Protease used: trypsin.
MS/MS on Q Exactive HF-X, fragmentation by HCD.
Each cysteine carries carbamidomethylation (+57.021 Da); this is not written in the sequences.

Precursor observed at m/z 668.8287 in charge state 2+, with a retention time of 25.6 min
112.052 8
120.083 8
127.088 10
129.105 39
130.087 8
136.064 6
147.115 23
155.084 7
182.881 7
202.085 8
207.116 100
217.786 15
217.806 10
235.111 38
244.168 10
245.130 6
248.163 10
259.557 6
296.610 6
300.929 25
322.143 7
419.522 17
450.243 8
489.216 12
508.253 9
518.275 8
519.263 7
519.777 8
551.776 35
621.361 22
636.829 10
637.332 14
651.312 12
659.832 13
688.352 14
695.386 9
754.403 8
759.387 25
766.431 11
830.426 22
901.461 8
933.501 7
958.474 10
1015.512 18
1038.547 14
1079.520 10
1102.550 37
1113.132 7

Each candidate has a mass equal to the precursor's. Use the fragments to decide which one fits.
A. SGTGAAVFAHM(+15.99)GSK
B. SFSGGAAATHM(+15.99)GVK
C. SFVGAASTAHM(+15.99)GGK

SFSGGAAATHM(+15.99)GVK (B).

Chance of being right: 99%
Matched peaks: 120.083 is immonium F, 129.105 is y1-H2O, 130.087 is y1-NH3, 147.115 is y1, 202.085 is int(SGG), 207.116 is a2, 235.111 is b2, 322.143 is b3, 450.243 is y4, 489.216 is b6-H2O, 508.253 is y11^2, 519.777 is y12-CH4SO^2, 551.776 is y12^2, 636.829 is prec-CH4SO^2, 637.332 is prec-CH4SO^2 iso1, 659.832 is prec-H2O^2, 688.352 is y6, 695.386 is y7-CH4SO, 759.387 is y7, 766.431 is y8-CH4SO, 830.426 is y8, 901.461 is y9, 958.474 is y10, 1015.512 is y11, 1038.547 is y12-CH4SO, 1102.550 is y12